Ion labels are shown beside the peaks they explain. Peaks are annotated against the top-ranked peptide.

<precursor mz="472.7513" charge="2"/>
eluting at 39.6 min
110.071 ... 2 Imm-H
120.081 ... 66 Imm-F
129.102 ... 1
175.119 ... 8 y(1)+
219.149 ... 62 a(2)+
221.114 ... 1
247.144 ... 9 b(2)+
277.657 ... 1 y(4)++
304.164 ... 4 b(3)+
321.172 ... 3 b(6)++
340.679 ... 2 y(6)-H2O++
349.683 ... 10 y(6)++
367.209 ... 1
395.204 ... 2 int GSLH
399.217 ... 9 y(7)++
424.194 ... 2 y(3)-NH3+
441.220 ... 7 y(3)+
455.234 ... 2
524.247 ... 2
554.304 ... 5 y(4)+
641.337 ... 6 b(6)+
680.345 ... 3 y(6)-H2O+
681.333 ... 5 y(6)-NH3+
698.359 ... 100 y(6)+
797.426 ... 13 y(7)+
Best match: FVGSLHER [0.99]
Modifications: none
Formula: C42H65N13O12
Mass error: +0.5 ppm
Bond coverage: 7 of 7
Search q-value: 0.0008
Specificity: one end was not made by the enzyme
Order taken from the database: none

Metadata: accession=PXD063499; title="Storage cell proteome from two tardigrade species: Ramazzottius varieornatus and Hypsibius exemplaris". Species in the dataset: Ramazzottius varieornatus and Hypsibius exemplaris. Sample details: material: storage cells; treatment: starved 48 h. The proteins underwent trypsin digestion. Peptides were fragmented with HCD and the spectra were recorded on Orbitrap Exploris 480.